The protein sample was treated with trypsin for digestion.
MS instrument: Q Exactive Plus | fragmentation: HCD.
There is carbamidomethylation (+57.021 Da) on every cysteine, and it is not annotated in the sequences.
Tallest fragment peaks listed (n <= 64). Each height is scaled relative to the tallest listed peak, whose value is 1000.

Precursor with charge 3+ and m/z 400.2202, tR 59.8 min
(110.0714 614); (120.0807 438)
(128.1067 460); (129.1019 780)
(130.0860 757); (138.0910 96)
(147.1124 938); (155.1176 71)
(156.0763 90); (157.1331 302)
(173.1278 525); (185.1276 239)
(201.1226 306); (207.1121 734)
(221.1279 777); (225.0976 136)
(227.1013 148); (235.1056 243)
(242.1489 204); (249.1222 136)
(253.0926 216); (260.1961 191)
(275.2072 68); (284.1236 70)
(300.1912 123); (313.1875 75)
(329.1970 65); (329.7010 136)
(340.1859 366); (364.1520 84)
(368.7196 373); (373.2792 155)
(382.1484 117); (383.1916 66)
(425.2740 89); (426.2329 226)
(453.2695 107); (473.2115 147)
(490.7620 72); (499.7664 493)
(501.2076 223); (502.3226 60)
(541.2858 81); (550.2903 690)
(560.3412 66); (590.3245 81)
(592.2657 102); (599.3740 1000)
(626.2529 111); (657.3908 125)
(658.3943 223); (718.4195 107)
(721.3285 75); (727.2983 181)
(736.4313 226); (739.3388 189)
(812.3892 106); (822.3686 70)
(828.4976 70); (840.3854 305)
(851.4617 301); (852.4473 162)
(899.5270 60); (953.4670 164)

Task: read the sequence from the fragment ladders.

The neutral mass calculated from the precursor m/z 400.2202 and charge 3+ is 1197.639 Da.

From a start of water plus a proton (19.018), the y ions read from the C-terminal end:
y1 147.1124: +128.0946 = K
y2 260.1961: +113.0837 = L/I
y3 373.2792: +113.0831 = L/I
y4 502.3226: +129.0434 = E
y5 599.3740: +97.0514 = P
y6 736.4313: +137.0573 = H
y7 851.4617: +115.0304 = D
MH+ minus the last y ion: 347.18 = a gap that this step does not resolve

That gives [347.18]DHPELLK; these steps do not settle the rest. L = Leu or Ile.

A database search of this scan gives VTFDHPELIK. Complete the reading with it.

347.18 Da is VTF, whose residues add up to 347.185.
Calculated mass 1197.639 Da; observed 1197.639 Da.

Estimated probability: 99%
Peaks accounted for:
imm H	110.0714
imm F	120.0807
y1-18	129.1019
y1-17	130.0860
y1	147.1124
a2	173.1278
b2	201.1226
int(TF-28)	221.1279
int(DH-28)	225.0976
int(PE)	227.1013
int(TF)	249.1222
int(DH)	253.0926
y2	260.1961
y5^2	300.1912
int(PEL)	340.1859
int(TFD)	364.1520
y6^2	368.7196
y3	373.2792
y7^2	426.2329
int(PELI)	453.2695
y8-18^2	490.7620
y8^2	499.7664
int(TFDH)	501.2076
y4	502.3226
y9-18^2	541.2858
y9^2	550.2903
y5	599.3740
y6-18	718.4195
y6	736.4313
y7	851.4617